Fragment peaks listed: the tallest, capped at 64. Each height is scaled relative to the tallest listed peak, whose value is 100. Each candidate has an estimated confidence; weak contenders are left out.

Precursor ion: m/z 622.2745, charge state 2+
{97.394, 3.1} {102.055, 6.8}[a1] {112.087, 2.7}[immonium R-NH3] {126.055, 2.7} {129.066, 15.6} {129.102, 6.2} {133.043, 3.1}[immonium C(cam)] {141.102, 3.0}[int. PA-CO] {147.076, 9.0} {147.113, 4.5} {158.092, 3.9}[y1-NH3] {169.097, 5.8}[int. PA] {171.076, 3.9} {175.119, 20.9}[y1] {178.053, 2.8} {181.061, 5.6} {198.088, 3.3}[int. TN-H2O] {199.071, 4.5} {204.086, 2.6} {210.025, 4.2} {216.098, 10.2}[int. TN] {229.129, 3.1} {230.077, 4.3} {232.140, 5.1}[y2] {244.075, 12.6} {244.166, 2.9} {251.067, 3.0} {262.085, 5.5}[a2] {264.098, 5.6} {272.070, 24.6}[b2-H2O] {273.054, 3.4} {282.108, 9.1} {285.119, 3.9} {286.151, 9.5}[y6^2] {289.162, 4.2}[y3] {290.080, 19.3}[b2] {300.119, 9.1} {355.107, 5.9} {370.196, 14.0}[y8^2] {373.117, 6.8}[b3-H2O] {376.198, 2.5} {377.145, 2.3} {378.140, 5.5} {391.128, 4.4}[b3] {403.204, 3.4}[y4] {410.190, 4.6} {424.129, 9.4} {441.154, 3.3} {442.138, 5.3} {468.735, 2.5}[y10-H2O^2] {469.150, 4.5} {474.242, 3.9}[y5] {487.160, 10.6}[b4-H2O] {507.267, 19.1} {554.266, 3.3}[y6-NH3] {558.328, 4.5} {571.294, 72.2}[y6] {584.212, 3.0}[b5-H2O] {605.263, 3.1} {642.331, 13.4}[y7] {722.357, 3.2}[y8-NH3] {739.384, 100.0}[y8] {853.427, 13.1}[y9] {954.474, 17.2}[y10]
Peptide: EC(cam)TNPAPANGGR (90%)
PTMs: carbamidomethylation on C2
Molecular formula: C48H78N18O19S
Precursor error: -5.4 ppm
Backbone bonds with an ion: 10 of 11
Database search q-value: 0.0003
Protein: Coadhesin (PLOB_00000657, A0ABN8N6K1)
Observed mass: 1242.534 Da

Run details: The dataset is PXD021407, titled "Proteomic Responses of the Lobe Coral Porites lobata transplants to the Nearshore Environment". The sample was prepared from Porites lobata. The sample: material: coral fragment; extract: host S9 post-mitochondrial protein fraction, tryptic digest. Digested with trypsin. These are HCD spectra acquired on Q Exactive.